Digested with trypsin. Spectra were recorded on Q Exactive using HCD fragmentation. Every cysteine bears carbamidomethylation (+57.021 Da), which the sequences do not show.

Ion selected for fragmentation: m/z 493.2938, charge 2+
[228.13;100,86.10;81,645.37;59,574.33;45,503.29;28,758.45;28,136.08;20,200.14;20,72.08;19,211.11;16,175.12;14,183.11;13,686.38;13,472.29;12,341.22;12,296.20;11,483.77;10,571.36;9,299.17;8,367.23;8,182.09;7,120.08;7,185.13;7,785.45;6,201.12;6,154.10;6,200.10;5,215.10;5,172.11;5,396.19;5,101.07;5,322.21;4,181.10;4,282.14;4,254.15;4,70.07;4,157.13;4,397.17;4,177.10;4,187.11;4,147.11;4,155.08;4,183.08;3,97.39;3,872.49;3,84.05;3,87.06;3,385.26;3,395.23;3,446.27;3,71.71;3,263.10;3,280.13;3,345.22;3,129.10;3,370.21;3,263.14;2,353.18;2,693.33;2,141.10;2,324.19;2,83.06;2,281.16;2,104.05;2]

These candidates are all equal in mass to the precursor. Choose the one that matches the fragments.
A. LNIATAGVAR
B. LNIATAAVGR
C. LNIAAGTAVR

C, that is, LNIAAGTAVR. Ion matches (b and y): 8 for A, 7 for B and 10 for C.

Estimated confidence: 99%
Interpreted peaks:
  72.08 V immonium
  86.10 L/I immonium
  87.06 N immonium
  157.13 int IA-CO
  175.12 y1
  185.13 int IA
  200.10 int AAG
  200.14 a2
  211.11 b2-NH3
  228.13 b2
  299.17 int NIA
  324.19 b3-NH3
  341.22 b3
  345.22 y3
  370.21 int NIAA
  395.23 b4-NH3
  446.27 y4
  503.29 y5
  574.33 y6
  645.37 y7
  758.45 y8
  872.49 y9